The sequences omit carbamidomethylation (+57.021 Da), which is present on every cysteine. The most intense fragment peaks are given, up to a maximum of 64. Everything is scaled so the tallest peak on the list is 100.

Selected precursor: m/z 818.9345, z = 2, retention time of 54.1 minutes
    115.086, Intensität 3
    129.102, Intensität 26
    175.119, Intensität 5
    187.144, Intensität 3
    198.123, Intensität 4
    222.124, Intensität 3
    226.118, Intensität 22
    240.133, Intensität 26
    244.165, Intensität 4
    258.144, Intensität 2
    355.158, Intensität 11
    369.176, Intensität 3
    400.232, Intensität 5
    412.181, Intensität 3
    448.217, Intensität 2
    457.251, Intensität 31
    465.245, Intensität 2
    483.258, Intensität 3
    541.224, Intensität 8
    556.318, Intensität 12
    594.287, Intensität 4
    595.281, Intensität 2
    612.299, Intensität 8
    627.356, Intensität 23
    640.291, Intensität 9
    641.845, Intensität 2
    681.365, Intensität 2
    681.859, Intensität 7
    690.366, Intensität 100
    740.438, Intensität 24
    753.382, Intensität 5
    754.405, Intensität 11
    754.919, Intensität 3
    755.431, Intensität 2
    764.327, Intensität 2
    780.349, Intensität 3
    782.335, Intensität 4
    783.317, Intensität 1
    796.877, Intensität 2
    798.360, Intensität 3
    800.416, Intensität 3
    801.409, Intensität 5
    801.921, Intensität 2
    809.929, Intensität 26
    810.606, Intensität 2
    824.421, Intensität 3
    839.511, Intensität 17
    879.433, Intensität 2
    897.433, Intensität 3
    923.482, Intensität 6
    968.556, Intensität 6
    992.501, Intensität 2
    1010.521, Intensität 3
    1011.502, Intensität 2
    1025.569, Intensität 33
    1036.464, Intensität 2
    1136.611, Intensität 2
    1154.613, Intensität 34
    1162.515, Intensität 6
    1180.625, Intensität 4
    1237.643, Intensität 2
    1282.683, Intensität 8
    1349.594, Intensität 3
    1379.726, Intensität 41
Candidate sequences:
1. EKPQEGEVIAVGPGAR (99%)
Precursor mass error: -2.2 ppm | Matched intensity: 83% | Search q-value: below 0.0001 | Measured neutral mass: 1635.854 Da | Order not fixed by the main ion series: P13-A15
Labelled peaks: 175.119: y1, 198.123: int(PQ-CO), 226.118: int(PQ), 240.133: b2-H2O, 258.144: b2, 400.232: y4, 412.181: int(PQEG), 457.251: y5, 465.245: b4-H2O, 483.258: b4, 541.224: int(PQEGE), 556.318: y6, 594.287: b5-H2O, 595.281: b5-NH3, 612.299: b5, 627.356: y7, 640.291: int(PQEGEV), 641.845: y13²⁺, 681.365: y14-H2O²⁺, 681.859: y14-NH3²⁺, 690.366: y14²⁺, 740.438: y8, 754.405: y15²⁺, 780.349: b7-H2O, 798.360: b7, 809.929: precursor-H2O²⁺, 839.511: y9, 879.433: b8-H2O, 897.433: b8, 968.556: y10, 992.501: b9-H2O, 1010.521: b9, 1025.569: y11, 1136.611: y12-H2O, 1154.613: y12, 1180.625: b11, 1237.643: b12, 1282.683: y13, 1379.726: y14

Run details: Protease: trypsin. Instrument: Orbitrap Exploris 480; fragmentation: HCD.